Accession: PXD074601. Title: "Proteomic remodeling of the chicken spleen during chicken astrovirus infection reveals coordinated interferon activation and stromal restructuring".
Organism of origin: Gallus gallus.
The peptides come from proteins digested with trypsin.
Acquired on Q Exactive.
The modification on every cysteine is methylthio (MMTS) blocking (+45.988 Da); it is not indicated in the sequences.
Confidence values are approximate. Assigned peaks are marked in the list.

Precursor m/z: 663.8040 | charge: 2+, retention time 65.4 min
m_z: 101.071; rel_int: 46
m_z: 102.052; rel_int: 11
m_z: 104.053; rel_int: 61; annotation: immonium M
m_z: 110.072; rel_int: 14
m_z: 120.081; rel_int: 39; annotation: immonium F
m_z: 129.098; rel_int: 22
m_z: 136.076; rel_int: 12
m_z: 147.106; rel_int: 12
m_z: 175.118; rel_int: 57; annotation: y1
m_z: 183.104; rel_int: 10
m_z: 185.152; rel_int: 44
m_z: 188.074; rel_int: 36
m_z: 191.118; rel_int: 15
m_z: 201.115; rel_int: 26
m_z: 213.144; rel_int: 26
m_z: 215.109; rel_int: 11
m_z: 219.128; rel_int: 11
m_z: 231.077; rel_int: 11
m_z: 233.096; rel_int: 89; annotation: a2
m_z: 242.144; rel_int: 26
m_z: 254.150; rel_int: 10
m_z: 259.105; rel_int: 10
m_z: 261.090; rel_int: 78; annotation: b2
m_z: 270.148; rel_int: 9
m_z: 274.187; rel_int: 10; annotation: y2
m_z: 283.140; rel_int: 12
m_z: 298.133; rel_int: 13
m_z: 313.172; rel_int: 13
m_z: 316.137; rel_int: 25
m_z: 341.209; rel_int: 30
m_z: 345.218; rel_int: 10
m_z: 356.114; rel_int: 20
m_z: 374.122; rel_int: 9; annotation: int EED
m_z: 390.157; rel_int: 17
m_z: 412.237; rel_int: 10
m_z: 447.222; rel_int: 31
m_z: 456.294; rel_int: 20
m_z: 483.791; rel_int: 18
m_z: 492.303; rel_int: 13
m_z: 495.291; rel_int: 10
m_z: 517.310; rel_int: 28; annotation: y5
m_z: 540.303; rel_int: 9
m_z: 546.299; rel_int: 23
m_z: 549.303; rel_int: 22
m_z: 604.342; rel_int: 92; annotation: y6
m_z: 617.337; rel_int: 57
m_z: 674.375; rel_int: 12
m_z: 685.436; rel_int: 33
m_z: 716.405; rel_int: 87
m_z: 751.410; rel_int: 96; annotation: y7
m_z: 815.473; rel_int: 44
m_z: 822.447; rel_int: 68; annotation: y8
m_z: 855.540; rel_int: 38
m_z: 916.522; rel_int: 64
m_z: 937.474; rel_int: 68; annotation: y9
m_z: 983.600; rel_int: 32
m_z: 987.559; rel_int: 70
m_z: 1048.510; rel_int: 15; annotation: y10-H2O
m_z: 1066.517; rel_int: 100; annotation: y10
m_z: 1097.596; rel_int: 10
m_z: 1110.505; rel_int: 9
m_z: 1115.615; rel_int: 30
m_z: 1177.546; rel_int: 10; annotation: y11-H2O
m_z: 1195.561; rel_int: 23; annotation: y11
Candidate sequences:
- MEEDAFSATAVR 0.99
Molecular formula: C55H87N15O21S; Error: +1.0 ppm; Matched intensity: 42%; Protein match: protein disulfide-isomerase (PDIA2, A0A1D5PKM6); Residues: 362-373; Organism: Gallus gallus; Observed mass: 1325.593 Da; Order taken from the database: A8-A10
Probably co-isolated: VLQATVVAVGSGAR, charge 2, m/z 664.39; its peaks: y6 546.299, y7 617.337, y8 716.405, y9 815.473, y10 916.522, y11 987.559, y12 1115.615